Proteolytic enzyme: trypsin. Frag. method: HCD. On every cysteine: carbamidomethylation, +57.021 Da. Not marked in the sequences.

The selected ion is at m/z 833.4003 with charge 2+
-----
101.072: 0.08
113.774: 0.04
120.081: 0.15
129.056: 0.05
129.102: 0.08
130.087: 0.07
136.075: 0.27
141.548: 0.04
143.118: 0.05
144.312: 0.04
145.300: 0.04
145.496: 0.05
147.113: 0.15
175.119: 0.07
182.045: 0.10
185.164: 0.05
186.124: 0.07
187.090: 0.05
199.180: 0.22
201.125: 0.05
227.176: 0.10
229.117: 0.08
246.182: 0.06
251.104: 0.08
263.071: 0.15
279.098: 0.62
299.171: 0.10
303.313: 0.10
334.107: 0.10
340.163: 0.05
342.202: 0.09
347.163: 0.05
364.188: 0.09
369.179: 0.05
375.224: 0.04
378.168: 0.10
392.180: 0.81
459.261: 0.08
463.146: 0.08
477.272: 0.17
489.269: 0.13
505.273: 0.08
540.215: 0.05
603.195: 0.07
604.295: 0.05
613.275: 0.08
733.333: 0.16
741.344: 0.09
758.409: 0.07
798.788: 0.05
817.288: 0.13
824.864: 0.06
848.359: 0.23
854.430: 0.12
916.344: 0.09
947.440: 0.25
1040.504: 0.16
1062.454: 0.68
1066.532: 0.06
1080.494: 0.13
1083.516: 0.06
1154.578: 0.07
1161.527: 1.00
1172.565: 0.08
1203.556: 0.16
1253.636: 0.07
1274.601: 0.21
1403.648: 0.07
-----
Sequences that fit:
1. YDLIVDVDEDNEVK	99%
PTMs: none
Theoretical neutral mass: 1664.7781 Da
Precursor mass error: +4.8 ppm
Explained intensity: 63%
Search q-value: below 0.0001
Matched peaks: 129.102 y1-H2O; 130.087 y1-NH3; 136.075 imm Y; 147.113 y1; 199.180 internal LI-CO; 201.125 internal DL-CO; 227.176 internal LI; 229.117 internal DL; 246.182 y2; 251.104 a2; 279.098 b2; 342.202 internal DLI; 364.188 a3; 375.224 y3; 392.180 b3; 477.272 a4; 489.269 y4; 505.273 b4; 604.295 y5; 733.333 y6; 848.359 y7; 947.440 y8; 1062.454 y9; 1161.527 y10; 1274.601 y11